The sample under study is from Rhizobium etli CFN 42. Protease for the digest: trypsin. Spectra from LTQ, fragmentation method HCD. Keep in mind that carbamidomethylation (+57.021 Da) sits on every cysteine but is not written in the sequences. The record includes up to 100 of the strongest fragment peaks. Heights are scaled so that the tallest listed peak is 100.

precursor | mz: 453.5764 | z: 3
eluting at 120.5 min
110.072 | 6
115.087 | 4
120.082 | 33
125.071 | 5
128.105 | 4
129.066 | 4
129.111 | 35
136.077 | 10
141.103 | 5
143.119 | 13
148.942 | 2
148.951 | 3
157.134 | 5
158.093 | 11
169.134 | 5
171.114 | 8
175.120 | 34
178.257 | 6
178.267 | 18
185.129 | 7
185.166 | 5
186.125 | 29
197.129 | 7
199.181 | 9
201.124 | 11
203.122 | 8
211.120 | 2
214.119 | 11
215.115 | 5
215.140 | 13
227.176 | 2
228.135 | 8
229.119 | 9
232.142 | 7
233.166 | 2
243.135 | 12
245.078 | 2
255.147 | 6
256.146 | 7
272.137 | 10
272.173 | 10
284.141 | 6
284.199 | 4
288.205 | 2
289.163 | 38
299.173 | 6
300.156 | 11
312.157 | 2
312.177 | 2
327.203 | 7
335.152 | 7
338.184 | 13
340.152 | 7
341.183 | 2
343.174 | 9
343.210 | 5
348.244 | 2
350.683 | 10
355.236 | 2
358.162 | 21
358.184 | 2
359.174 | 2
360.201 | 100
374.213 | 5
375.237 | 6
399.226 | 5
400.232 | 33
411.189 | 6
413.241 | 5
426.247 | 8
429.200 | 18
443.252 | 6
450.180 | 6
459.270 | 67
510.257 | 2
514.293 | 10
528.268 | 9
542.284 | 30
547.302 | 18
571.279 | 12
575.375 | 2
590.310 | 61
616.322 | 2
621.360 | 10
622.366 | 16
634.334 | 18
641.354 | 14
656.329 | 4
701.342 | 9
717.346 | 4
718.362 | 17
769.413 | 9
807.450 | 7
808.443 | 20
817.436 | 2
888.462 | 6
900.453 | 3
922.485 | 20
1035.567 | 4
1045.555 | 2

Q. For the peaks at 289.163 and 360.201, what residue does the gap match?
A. gap=71.038; residue=alanine (A); residue mass=71.037

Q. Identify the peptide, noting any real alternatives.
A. LEDIAVQMVAGGR
How sure: near certain, 98%

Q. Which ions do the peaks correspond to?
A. 175.120 = y1; 232.142 = y2; 289.163 = y3; 360.201 = y4; 459.270 = y5; 590.310 = y6; 817.436 = y8; 243.135 = b2; 358.162 = b3; 542.284 = b5; 641.354 = b6; 769.413 = b7; 900.453 = b8; 158.093 = y1-17; 215.115 = y2-17; 272.137 = y3-17; 343.174 = y4-17; 701.342 = y7-17; 340.152 = b3-18; 215.140 = a2; 129.066 = internal-AG; 143.119 = internal-AV-28; 157.134 = internal-IA-28; 171.114 = internal-AV; 185.129 = internal-IA; 201.124 = internal-DI-28; 228.135 = internal-VQ; 229.119 = internal-DI; 245.078 = internal-ED; 284.199 = internal-IAV; 299.173 = internal-AVQ; 300.156 = internal-DIA; 359.174 = internal-VQM; 399.226 = internal-DIAV; 429.200 = internal-EDIA

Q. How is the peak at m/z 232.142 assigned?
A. m/z 232.142 is labelled y2, which refers to the last 2 residues (GR), charge 1+.

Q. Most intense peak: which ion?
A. The ion at m/z 360.201 is y4, corresponding to the last 4 residues (AGGR), charge 1+.

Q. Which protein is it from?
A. Fructose-bisphosphate aldolase (fbaB, Q2K4I0), residues 5 to 17.

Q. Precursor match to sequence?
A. The m/z should be 453.5747 in theory, so the error is +3.7 ppm.